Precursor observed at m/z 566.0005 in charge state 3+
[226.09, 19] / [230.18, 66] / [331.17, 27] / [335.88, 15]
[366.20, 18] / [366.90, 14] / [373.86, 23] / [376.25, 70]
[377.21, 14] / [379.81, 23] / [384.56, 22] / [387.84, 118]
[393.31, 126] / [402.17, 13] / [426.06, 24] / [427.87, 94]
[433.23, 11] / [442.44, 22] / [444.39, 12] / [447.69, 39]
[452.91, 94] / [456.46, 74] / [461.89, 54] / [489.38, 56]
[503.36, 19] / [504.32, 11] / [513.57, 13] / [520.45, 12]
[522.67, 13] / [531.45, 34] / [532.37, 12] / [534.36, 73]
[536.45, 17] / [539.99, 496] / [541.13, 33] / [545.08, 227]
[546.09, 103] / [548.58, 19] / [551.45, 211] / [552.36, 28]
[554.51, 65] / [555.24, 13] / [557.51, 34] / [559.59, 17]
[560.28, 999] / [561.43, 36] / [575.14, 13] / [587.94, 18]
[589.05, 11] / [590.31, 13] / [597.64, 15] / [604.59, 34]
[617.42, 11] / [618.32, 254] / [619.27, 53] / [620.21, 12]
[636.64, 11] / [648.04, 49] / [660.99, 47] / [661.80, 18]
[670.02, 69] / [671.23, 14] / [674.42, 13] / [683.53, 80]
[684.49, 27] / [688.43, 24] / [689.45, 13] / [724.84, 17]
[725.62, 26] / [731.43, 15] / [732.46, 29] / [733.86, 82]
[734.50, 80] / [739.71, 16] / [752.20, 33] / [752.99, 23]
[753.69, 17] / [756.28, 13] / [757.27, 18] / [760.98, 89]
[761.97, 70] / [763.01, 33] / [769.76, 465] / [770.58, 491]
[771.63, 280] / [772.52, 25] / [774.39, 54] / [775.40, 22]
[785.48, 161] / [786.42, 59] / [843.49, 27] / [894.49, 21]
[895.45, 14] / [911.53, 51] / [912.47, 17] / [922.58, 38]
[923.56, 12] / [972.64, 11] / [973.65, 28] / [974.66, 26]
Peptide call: [+229.1629]-TATDRHPQALK[+229.1629]
How sure: near certain
Elemental formula: C68[13C]8H128N20[15N]2O21; Theoretical neutral mass: 1694.9833 Da; From protein: Fatty acid synthase (Fasn, P12785); Taxon: Rattus norvegicus; Precursor neutral mass: 1694.980 Da; Peptide ends: one end was not made by the enzyme; Residues whose order the peaks leave open: T3-D4, Q8-A9
Fragment ions: 376.25 y1, 489.38 y2, 688.43 y4, 785.48 y5, 393.31 y5++, 922.58 y6, 461.89 y6++, 539.99 y7++, 648.04 y9++, 683.53 y10++, 331.17 b1, 618.32 b4, 774.39 b5, 387.84 b5++, 911.53 b6, 660.99 b10++, 377.21 y1 isotope, 619.27 b4 isotope, 689.45 y4 isotope, 775.40 b5 isotope, 786.42 y5 isotope, 912.47 b6 isotope, 923.56 y6 isotope

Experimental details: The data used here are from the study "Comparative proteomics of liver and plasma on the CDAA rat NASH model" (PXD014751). The analysed material came from Rattus norvegicus. Conditions of this sample: strain: Han Wistar (RjHan:WI); time: 12 weeks on diet; diet: CDAA and CSAA animals mixed in one TMT plex. Proteins were subjected to digestion with trypsin. Precursors were fragmented using CID; instrument: Orbitrap Fusion Lumos. Low-resolution MS/MS; allow 0.5 m/z on fragment masses.